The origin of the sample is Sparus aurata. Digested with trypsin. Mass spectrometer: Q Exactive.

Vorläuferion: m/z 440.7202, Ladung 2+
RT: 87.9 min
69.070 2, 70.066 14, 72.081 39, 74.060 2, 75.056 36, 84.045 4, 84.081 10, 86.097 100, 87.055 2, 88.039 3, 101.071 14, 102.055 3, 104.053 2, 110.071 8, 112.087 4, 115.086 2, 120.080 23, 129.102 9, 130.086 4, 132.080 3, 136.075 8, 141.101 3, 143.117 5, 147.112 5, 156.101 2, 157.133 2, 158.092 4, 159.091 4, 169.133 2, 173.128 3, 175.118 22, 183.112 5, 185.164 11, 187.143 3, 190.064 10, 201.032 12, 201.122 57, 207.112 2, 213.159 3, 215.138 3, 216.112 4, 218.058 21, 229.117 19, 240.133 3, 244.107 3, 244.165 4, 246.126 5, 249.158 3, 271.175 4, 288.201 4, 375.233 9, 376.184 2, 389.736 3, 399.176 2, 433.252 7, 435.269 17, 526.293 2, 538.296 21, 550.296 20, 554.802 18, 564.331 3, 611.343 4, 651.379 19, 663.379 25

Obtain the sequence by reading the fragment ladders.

The precursor ion (m/z 440.7202, charge 2+) has a neutral mass of 879.426 Da.

y series read C-terminus first; origin at water plus a proton (19.018):
y1 175.118: +156.100 = R
y2 288.201: +113.083 = L/I
y3 435.269: +147.068 = F
y4 550.296: +115.027 = D
y5 663.379: +113.083 = L/I
Gap from the last y ion to MH+: 217.05 = a gap that fits C(+57.02) + G (order open)

So far the sequence reads <gap 217.05>LDFLR, with masses in place of the unread parts. L is written for L/I.

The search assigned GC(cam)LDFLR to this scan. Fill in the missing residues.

GC(cam) weighs 217.052, for the gap of 217.05.
Whole peptide: calculated 879.427 Da, measured 879.426.

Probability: 0.99
Marked peaks: y(1) = 175.118; y(2) = 288.201; y(3) = 435.269; y(4) = 550.296; y(5) = 663.379; b(2) = 218.058; y(1)-17 = 158.092; y(2)-17 = 271.175; a(2) = 190.064; internal LDF = 376.184; imm L/I = 86.097; imm D = 88.039; imm R-17 = 112.087; imm F = 120.080